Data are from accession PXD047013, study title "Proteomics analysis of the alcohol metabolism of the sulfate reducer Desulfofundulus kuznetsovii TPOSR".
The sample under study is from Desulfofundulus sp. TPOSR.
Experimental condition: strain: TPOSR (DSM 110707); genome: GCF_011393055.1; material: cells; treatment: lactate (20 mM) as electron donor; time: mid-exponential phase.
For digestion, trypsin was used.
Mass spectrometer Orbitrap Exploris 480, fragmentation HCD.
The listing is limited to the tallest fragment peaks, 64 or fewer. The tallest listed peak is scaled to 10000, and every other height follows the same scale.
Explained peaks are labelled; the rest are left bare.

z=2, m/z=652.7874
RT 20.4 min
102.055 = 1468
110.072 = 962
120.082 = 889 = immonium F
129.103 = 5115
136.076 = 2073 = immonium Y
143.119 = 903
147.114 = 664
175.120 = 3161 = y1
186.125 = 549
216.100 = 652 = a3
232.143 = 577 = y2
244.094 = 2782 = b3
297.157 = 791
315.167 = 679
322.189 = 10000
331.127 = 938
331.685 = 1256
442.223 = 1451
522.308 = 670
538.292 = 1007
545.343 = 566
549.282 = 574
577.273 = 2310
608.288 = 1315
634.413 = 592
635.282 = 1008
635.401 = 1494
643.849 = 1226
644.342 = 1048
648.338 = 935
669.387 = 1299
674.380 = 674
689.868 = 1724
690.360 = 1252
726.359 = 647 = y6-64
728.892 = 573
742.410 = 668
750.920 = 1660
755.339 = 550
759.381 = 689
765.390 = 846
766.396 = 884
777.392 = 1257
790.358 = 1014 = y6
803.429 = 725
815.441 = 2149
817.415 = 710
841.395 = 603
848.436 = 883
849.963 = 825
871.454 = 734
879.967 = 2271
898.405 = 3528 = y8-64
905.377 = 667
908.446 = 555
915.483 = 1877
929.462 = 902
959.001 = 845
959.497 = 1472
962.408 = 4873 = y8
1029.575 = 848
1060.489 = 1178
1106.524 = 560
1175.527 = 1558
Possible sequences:
* GDAVGDTM[+15.9949]FYGR	99%
Modifications: oxidation on M8
Chemical formula: C55H81N15O20S
Precursor error: +7.6 ppm
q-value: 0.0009
Source protein: Homoserine dehydrogenase (SAMN02745219_03400, A0A1M6MCQ2)
Protein positions: 289-300